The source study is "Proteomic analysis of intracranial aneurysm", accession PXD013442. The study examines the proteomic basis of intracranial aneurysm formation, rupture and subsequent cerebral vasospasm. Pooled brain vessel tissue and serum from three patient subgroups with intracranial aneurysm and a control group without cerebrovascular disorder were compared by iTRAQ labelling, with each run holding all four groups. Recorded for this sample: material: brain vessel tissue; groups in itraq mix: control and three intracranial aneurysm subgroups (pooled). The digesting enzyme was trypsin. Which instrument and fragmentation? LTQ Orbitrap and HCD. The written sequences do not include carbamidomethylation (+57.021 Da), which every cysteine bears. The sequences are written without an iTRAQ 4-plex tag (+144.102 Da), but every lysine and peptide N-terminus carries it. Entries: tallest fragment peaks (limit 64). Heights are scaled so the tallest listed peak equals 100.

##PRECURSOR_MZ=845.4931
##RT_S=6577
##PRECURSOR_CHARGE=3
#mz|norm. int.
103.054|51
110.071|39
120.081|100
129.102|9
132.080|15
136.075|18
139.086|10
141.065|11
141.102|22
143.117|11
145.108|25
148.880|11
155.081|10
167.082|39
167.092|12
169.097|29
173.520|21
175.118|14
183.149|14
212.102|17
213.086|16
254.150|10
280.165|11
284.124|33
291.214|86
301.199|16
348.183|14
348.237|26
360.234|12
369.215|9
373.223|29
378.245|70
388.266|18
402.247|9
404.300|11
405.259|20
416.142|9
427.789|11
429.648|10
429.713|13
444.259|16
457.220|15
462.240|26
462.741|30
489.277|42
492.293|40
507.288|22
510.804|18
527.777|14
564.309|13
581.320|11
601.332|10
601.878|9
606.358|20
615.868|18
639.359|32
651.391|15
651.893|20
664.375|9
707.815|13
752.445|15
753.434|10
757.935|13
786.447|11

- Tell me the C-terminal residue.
  Lysine (K)

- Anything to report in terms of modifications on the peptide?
  No.

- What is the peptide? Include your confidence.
  LDVEFKPLAPDGVLLFSGGK
Match confidence: high, 99%
Runners-up: none in contention

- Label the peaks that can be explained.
  291.21 (y1); 348.24 (y2); 405.26 (y3); 492.29 (y4); 639.36 (y5); 752.45 (y6); 757.94 (y14 2+); 373.22 (b2); 601.33 (b4); 510.80 (b6 2+); 615.87 (b8 2+); 651.39 (b9 2+); 284.12 (int(APD)); 120.08 (imm(F)); 651.89 (b9 2+ isotope)

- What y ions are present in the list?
  y1, y2, y3, y4, y5, y6 and y14.

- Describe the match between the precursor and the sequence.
  The expected m/z is 845.4913, making the error +2.1 ppm.